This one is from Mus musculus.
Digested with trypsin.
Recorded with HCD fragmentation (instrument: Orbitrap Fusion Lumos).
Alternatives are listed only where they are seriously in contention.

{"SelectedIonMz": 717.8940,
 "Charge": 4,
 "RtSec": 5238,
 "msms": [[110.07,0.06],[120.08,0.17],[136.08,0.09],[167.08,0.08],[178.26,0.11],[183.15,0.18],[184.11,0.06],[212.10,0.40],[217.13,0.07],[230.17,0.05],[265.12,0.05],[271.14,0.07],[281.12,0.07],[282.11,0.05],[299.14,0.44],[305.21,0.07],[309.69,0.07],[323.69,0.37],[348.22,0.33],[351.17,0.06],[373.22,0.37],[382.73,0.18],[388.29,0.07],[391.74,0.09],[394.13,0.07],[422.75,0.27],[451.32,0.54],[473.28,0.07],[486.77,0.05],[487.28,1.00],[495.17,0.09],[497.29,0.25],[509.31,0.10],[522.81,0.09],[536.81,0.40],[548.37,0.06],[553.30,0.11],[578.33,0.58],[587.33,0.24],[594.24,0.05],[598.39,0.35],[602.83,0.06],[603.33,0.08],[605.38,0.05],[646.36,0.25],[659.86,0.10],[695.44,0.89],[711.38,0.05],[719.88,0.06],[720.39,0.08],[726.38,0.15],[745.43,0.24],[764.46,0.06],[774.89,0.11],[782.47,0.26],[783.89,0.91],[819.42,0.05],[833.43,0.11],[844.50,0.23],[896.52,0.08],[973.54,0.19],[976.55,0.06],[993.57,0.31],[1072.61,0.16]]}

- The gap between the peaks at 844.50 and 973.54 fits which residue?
  The gap equals 129.04 and corresponds to glutamate (E), which has a residue mass of 129.04.

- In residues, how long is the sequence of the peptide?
  Length: 20 residues.

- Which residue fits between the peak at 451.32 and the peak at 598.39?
  For a gap of 147.07, the match is phenylalanine (F), with residue mass 147.07.

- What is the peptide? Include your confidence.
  {"(tmtpro)-GFHVVEVTYDDVPIPNSPFK(tmtpro)": 0.99}

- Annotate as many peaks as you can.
  487.28 [b(6)++], 783.89 [b(11)++], 695.44 [y(3)], 578.33 [b(8)-H2O++], 451.32 [y(1)], 299.14 [internal-PNS], 536.81 [b(7)++], 212.10 [internal-PN], 323.69 [b(3)++], 373.22 [b(4)++], 598.39 [y(2)], 348.22 [y(3)++], 993.57 [y(6)], 422.75 [b(5)++], 782.47 [y(4)], 497.29 [y(6)++], 646.36 [b(3)], 745.43 [b(4)], 587.33 [b(8)++], 844.50 [b(5)], 973.54 [b(6)], 382.73 [y(4)-H2O++], 120.08 [immonium F], 1072.61 [b(7)], 726.38 [b(10)++], 774.89 [b(11)-H2O++], 833.43 [b(12)++], 509.31 [b(2)], 659.86 [b(9)-H2O++], 391.74 [y(4)++], 495.17 [internal-TYDD], 136.08 [immonium Y], 896.52 [y(5)], 281.12 [internal-PNS-H2O], 394.13 [internal-YDD], 305.21 [tag ion], 184.11 [internal-PN-CO], 764.46 [y(4)-H2O], 976.55 [y(6)-NH3], 110.07 [immonium H], 265.12 [internal-TY]

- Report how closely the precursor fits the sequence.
  The expected m/z is 717.8911, making the error +4.0 ppm.

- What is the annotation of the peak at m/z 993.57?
  The annotation at m/z 993.57 is y(6), which stands for the last 6 residues (PNSPFK), charge 1+.